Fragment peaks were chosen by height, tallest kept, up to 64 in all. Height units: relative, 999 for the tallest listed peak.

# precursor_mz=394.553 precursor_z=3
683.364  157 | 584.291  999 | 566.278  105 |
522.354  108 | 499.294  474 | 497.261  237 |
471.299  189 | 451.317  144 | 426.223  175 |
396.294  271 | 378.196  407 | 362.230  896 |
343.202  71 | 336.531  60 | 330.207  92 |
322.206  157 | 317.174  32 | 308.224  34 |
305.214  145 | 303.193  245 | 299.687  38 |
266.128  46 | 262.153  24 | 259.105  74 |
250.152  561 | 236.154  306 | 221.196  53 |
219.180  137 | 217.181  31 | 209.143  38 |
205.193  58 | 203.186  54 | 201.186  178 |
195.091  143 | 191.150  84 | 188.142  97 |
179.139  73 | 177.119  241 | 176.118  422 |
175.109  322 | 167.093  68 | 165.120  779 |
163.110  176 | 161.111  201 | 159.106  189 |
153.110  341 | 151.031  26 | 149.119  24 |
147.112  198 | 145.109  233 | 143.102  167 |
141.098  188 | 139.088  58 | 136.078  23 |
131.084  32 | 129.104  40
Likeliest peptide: (+304.21)-GHVSAGHGR
Posterior probability: 98%
Chemical formula: C42[13C]7H80N19[15N]O14
Bond coverage: 4 of 8
Observed mass: 1180.637 Da
Order not shown by the fragments: G1-H2, G6-R9
Fragment assignments:
ion	m/z
y4	426.223
y5	497.261
y6	584.291
y7	683.364
b2	499.294
b2++	250.152
b3++	299.687
b4++	343.202
y6-H2O	566.278
a2	471.299
int AGH	266.128
tag ion	305.214

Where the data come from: Species listed for the study: Lupinus albus and Lupinus mutabilis. Experimental condition: material: embryonic axes; time: 96 h in vitro culture; medium: Heller medium. Proteins were cut into peptides with trypsin. MS instrument: Q Exactive.